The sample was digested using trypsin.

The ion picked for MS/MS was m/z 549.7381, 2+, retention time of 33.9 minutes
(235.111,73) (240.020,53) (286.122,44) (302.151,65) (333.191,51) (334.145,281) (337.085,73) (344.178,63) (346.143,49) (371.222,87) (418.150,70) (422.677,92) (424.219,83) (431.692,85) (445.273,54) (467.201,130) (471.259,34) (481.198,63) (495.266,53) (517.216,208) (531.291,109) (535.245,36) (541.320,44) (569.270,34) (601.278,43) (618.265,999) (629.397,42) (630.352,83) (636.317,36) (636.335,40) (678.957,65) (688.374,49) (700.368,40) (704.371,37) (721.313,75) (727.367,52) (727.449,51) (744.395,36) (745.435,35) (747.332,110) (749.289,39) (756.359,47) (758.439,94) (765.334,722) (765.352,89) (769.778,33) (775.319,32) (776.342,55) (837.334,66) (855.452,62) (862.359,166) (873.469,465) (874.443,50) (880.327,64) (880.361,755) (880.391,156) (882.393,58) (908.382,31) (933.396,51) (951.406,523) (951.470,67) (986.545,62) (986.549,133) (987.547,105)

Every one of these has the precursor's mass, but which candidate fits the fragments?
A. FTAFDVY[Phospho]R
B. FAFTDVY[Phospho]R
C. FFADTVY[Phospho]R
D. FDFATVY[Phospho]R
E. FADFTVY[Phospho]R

Best fit: E
Match counts for b and y ions: 3 for A, 4 for B, 4 for C, 4 for D and 7 for E.

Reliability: 99%
Ions assigned: 334.145 b3 | 418.150 y2 | 467.201 y7-H2O++ | 517.216 y3 | 618.265 y4 | 747.332 y5-H2O | 765.334 y5 | 862.359 y6-H2O | 880.361 y6 | 933.396 y7-H2O | 951.406 y7